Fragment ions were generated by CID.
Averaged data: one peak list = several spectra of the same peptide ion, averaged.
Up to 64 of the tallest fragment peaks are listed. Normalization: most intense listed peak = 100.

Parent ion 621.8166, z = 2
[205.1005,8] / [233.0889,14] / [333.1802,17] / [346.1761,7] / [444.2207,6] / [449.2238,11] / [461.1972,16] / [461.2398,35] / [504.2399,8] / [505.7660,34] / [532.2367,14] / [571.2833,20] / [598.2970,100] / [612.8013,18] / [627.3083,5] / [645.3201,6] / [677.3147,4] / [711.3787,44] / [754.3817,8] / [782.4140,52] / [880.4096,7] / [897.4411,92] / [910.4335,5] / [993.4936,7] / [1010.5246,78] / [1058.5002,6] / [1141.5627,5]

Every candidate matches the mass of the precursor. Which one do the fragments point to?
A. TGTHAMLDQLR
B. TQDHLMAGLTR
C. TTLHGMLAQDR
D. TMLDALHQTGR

Answer: D (TMLDALHQTGR).

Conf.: confident, 99%
Explained peaks:
- a2, 205.1005
- b2, 233.0889
- y3, 333.1802
- b3, 346.1761
- y8++, 449.2238
- b4, 461.1972
- y4, 461.2398
- a5, 504.2399
- y9++, 505.7660
- b5, 532.2367
- y10++, 571.2833
- y5, 598.2970
- prec-H2O++, 612.8013
- b6-H2O, 627.3083
- b6, 645.3201
- y6, 711.3787
- y7, 782.4140
- y8-NH3, 880.4096
- y8, 897.4411
- b8, 910.4335
- y9, 1010.5246
- y10, 1141.5627